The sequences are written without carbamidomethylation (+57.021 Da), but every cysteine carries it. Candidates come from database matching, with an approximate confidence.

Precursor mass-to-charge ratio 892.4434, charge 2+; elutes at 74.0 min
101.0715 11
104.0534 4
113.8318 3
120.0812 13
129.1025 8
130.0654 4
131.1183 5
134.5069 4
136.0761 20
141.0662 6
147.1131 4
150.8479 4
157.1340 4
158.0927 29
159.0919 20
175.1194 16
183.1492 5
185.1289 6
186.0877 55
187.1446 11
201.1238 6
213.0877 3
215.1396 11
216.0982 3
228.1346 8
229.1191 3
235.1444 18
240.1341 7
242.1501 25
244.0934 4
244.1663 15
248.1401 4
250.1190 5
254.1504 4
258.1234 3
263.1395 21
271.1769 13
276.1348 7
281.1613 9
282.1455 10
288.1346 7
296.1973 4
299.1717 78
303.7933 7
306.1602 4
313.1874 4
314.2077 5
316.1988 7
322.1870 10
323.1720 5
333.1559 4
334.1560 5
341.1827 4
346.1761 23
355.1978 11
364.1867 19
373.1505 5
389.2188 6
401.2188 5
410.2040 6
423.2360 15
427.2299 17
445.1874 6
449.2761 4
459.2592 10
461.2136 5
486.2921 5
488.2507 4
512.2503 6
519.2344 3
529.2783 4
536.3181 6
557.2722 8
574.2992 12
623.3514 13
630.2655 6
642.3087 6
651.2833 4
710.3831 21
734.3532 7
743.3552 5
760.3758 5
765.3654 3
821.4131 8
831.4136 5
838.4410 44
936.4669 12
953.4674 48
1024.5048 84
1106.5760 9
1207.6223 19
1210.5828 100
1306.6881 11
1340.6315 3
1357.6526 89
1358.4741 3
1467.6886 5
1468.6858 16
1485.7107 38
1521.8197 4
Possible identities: {"NALQFWADQSSLTFR": "99%"}
Molecular formula: C81H118N22O24
Mass error: +1.9 ppm
Explained intensity: 71%
Bonds covered: 13 of 14
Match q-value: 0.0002
From protein: 50 kDa hatching enzyme-like (LOC116286565, A0A6P8GZR6)
Residues the ladder does not order: N1-A2
Ion assignments: 101.0715 Imm-Q; 120.0812 Imm-F; 157.1340 AL-CO internal; 158.0927 a2; 159.0919 Imm-W; 175.1194 y1; 185.1289 AL internal; 186.0877 b2; 187.1446 LT-CO internal; 201.1238 SL internal; 215.1396 LT internal; 216.0982 QS internal; 242.1501 LQ internal; 244.0934 DQ internal; 248.1401 QF-CO internal; 258.1234 WA internal; 271.1769 a3; 276.1348 QF internal; 281.1613 b3-H2O; 282.1455 b3-NH3; 299.1717 b3; 306.1602 FW-CO internal; 313.1874 ALQ internal; 322.1870 y2; 334.1560 FW internal; 373.1505 WAD internal; 389.2188 LQF internal; 410.2040 b4-NH3; 423.2360 y3; 427.2299 b4; 536.3181 y4; 557.2722 b5-NH3; 574.2992 b5; 623.3514 y5; 710.3831 y6; 734.3532 y12-H2O++; 743.3552 y12++; 760.3758 b6; 821.4131 y7-NH3; 831.4136 b7; 838.4410 y7; 953.4674 y8; 1024.5048 y9; 1210.5828 y10; 1340.6315 y11-NH3; 1357.6526 y11; 1467.6886 y12-H2O; 1468.6858 y12-NH3; 1485.7107 y12

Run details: Organism: Actinia fragacea. Sample conditions: extract: SDT buffer protein extract, trypsin digest. The enzyme used for digestion was trypsin. The mass spectrometer used was Q Exactive HF, with HCD as the fragmentation method.